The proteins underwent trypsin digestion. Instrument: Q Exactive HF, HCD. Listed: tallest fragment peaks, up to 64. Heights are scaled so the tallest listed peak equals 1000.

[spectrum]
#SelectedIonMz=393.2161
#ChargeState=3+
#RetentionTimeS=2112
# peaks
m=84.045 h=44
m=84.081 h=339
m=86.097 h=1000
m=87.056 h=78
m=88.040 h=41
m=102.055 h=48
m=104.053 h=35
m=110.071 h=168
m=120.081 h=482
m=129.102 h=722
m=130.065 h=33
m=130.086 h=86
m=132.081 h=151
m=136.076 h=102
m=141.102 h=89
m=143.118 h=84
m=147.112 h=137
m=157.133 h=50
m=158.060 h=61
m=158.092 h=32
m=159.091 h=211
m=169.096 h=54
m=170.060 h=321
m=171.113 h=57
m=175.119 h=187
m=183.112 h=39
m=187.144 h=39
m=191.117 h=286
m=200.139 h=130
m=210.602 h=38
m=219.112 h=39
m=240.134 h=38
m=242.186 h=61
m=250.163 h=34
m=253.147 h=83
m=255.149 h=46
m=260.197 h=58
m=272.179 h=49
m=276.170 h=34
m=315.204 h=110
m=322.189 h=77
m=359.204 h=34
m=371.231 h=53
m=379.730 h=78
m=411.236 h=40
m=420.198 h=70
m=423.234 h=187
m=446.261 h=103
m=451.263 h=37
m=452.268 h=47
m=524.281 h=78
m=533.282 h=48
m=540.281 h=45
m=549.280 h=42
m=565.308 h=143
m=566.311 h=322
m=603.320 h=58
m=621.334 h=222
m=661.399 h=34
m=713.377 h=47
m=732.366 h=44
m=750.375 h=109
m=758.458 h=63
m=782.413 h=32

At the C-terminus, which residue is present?
That is arginine (R).

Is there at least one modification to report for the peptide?
No.

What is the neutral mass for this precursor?
M = (m/z − 1.00728) × 3 = 1176.626 Da.

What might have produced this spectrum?
WLKEPTTFR
ID confidence: firm, 99%

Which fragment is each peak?
* 175.119 = y(1)
* 322.189 = y(2)
* 423.234 = y(3)
* 524.281 = y(4)
* 621.334 = y(5)
* 750.375 = y(6)
* 158.092 = y(1)-17
* 603.320 = y(5)-18
* 732.366 = y(6)-18
* 411.236 = b(3)-17
* 540.281 = b(4)-17
* 272.179 = a(2)
* 371.231 = internal LKE
* 84.045 = imm(E-18)
* 84.081 = imm(K-17)
* 86.097 = imm(L/I)
* 102.055 = imm(E)
* 120.081 = imm(F)
* 159.091 = imm(W)

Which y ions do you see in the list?
y1, y2, y3, y4, y5 and y6.

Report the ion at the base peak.
m/z 86.097 is identified as imm(L/I), representing the immonium ion of leucine or isoleucine.